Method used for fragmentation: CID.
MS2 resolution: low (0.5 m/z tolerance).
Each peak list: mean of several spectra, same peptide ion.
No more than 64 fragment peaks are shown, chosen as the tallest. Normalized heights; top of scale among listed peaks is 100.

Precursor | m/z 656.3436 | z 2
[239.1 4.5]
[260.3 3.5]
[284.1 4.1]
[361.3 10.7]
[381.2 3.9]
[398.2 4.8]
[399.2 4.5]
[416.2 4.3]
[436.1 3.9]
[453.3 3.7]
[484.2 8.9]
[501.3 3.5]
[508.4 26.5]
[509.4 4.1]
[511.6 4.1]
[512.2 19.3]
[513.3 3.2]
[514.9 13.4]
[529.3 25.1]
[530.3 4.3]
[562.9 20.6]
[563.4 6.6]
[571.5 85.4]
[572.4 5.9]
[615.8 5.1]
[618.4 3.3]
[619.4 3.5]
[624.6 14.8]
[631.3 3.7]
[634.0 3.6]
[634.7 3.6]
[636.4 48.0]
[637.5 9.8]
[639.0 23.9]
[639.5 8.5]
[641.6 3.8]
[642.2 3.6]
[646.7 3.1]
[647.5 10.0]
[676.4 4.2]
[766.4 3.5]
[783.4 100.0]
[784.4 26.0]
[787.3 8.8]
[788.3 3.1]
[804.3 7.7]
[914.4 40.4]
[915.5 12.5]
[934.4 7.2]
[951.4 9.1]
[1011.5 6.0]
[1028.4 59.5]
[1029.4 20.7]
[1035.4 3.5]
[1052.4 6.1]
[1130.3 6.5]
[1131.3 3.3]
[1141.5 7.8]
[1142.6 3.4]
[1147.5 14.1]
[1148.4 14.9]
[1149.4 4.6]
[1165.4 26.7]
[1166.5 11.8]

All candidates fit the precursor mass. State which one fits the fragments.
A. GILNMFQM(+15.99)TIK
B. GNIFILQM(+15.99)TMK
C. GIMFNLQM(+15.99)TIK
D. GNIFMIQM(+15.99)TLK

A, i.e. GILNMFQM(+15.99)TIK.

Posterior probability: 0.99
Ions assigned: 260.3 [y2], 361.3 [y3], 508.4 [y4], 636.4 [y5], 783.4 [y6], 914.4 [y7], 1028.4 [y8], 514.9 [y8^2], 1141.5 [y9], 571.5 [y9^2], 284.1 [b3], 398.2 [b4], 529.3 [b5], 676.4 [b6], 804.3 [b7], 951.4 [b8], 1052.4 [b9], 1165.4 [b10], 618.4 [y5-H2O], 766.4 [y6-NH3], 1011.5 [y8-NH3], 381.2 [b4-NH3], 512.2 [b5-NH3], 787.3 [b7-NH3], 934.4 [b8-NH3], 1035.4 [b9-NH3], 1147.5 [b10-H2O], 1148.4 [b10-NH3], 501.3 [a5], 647.5 [parent-H2O^2], 509.4 [y4 M+1], 513.3 [b5-NH3 M+1], 530.3 [b5 M+1], 637.5 [y5 M+1], 784.4 [y6 M+1], 788.3 [b7-NH3 M+1], 915.5 [y7 M+1], 1029.4 [y8 M+1], 1142.6 [y9 M+1], 1149.4 [b10-NH3 M+1], 1166.5 [b10 M+1]